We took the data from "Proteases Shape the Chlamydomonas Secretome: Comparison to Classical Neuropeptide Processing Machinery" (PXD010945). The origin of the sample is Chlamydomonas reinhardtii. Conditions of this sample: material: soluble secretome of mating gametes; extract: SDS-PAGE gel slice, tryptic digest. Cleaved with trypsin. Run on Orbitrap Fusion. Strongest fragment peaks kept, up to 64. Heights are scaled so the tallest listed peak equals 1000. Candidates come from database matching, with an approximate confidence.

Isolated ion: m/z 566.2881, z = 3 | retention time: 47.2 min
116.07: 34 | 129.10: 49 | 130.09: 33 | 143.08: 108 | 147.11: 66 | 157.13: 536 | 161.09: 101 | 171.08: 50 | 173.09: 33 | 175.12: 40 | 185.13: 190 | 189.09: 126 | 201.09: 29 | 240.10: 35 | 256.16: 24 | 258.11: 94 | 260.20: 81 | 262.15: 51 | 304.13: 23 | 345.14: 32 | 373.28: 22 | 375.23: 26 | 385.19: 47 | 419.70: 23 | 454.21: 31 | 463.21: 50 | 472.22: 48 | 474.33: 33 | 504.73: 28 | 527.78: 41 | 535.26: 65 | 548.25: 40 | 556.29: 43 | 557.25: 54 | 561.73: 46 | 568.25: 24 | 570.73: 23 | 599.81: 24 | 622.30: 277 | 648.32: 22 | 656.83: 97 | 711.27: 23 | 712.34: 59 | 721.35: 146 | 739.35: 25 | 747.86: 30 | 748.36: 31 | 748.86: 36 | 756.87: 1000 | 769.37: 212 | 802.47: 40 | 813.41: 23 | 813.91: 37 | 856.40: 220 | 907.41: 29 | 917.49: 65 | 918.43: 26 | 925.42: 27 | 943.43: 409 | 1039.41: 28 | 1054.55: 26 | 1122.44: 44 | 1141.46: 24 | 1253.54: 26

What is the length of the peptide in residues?
16 amino acid residues.

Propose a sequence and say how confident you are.
ALAENSGHDAQETIIK
Certainty: secure

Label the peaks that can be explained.
y14^2: 756.87
a2: 157.13
b2: 185.13
y13^2: 721.35
y12^2: 656.83
internal QE: 258.11
y2: 260.20
y1: 147.11
y8: 917.49
y13-H2O^2: 712.34
y1-H2O: 129.10
y10^2: 556.29
y9^2: 527.78
y7: 802.47
y15^2 isotope: 813.91
y14-NH3^2 isotope: 748.86
internal QE-H2O: 240.10
y1-NH3: 130.09
internal AE-CO: 173.09
y4: 474.33
y14-NH3^2: 748.36
y14-H2O^2: 747.86
internal AE: 201.09
y9: 1054.55
y11^2: 599.81
b3: 256.16
y15^2: 813.41
y3: 373.28
y12-NH3^2: 648.32

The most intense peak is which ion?
The m/z 756.87 peak is y14^2, meaning the last 14 residues (AENSGHDAQETIIK), charge 2+.

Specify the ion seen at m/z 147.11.
Peak m/z 147.11 -> y1: the last residue (K), charge 1+.